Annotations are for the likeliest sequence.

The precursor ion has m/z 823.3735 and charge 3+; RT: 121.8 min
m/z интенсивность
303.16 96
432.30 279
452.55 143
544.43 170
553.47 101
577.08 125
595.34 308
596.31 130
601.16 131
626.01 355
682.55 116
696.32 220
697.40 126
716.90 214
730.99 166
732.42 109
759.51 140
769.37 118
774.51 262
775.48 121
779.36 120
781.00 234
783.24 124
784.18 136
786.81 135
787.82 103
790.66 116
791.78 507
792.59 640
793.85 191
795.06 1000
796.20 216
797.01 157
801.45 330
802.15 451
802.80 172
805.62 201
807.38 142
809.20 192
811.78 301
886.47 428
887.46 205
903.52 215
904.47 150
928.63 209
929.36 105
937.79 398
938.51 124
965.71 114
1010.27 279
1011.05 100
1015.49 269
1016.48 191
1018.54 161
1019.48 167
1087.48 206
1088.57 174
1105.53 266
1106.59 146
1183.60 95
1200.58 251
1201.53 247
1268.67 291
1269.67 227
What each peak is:
303.16  y2
595.34  y4
696.32  y5
886.47  y6
1015.49  y7
1200.58  y9
601.16  y9++
682.55  y10++
774.51  b5
903.52  b6
1018.54  b7
1105.53  b8
1268.67  b9
791.78  b12++
937.79  b14++
1183.60  y9-NH3
626.01  b9-H2O++
928.63  b14-H2O++
432.30  y3 or b2
596.31  y4 M+1
697.40  y5 M+1
775.48  b5 M+1
887.46  y6 M+1
1016.48  y7 M+1
1106.59  b8 M+1
1269.67  b9 M+1
First choice: (tmt)-TTNDLEDSYGQEW(kyn)TYEQR
ID confidence: good, 90%
Calculated mass: 2467.0978 Da
Share of listed intensity explained: 43%
Bonds covered: 10 of 17
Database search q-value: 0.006
Source protein: Sodium/potassium-transporting ATPase subunit alpha-2 (Atp1a2, Q6PIE5)
Protein's organism: Mus musculus
Order not fixed by the main ion series: T1-L5, G10-Q11, Y15-E16, Q17-R18

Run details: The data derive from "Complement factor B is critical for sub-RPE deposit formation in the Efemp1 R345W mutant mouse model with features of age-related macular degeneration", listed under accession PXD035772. The biological source of the sample is Mus musculus. Enzymatic digestion was performed using trypsin. Which instrument and fragmentation? Orbitrap Fusion Lumos and CID. Fragment masses are of low resolution, good to about 0.5 m/z.